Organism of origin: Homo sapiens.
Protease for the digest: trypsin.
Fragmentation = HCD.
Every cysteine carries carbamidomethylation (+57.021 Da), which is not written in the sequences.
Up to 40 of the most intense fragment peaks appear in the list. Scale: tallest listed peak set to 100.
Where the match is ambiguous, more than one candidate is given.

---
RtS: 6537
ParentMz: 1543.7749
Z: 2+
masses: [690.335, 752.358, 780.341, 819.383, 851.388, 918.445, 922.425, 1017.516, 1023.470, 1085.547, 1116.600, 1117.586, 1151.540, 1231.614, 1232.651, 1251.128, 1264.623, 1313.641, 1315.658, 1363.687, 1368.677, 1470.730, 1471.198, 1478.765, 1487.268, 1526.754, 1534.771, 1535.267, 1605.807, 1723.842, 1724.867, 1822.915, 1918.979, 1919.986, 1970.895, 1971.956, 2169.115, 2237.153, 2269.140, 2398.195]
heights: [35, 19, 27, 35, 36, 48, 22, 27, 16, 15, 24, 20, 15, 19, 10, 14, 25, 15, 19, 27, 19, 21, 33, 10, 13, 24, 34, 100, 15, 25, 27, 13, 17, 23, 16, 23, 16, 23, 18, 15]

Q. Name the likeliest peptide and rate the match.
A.
  DLIDEGHAATQLVNQLHDVVVENNLSDK (99%)

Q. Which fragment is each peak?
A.
690.34  y6
819.38  y7
918.45  y8
1017.52  y9
1116.60  y10
1231.61  y11
1368.68  y12
1723.84  y15
1822.92  y16
1251.13  y23++
1315.66  y24++
780.34  b7
851.39  b8
922.43  b9
1023.47  b10
1151.54  b11
1264.62  b12
1363.69  b13
1605.81  b15
2169.12  b20
1470.73  b27++
1918.98  y17-NH3
752.36  a7
1534.77  parent-H2O++
1535.27  parent-NH3++
1919.99  y17-NH3 M+1